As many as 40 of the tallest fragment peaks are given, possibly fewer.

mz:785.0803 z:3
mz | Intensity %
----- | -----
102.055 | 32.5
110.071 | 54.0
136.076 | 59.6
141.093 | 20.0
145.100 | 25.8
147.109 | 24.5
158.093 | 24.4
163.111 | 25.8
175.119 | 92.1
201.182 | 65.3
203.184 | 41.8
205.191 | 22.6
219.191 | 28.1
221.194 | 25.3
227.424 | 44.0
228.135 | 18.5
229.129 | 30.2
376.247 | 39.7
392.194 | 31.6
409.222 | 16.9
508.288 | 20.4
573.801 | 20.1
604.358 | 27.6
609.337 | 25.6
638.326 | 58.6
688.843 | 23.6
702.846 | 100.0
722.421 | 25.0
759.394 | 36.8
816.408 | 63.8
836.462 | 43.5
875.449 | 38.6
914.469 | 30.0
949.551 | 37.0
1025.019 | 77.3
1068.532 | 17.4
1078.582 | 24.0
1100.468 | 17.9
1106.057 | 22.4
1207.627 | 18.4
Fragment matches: imm. E 102.055 | imm. Y 136.076 | y1-NH3 158.093 | y1 175.119 | internal IN 228.135 | y2-NH3 229.129 | b1 376.247 | y3-NH3 392.194 | y3 409.222 | y4 508.288 | b7²⁺ 573.801 | b3 604.358 | y5 609.337 | b8²⁺ 638.326 | b9²⁺ 702.846 | y6 722.421 | b10²⁺ 759.394 | b11²⁺ 816.408 | y7 836.462 | y14²⁺ 875.449 | b13-H2O²⁺ 914.469 | y8 949.551 | y9 1078.582 | y10 1207.627
Candidate: [+304.2054]-ALDREEQEEINLTVYAR
Confidence: 99%
Modified residues: an iTRAQ 8-plex tag on the N-terminus; Chemical formula: C94[13C]7H165N28[15N]O35; Precursor error: -1.6 ppm; Explained intensity: 63%; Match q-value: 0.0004

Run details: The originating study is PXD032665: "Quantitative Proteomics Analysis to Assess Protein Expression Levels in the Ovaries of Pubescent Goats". Origin (species): Capra hircus. For digestion, trypsin was used. Mass spectrometer used: Q Exactive HF.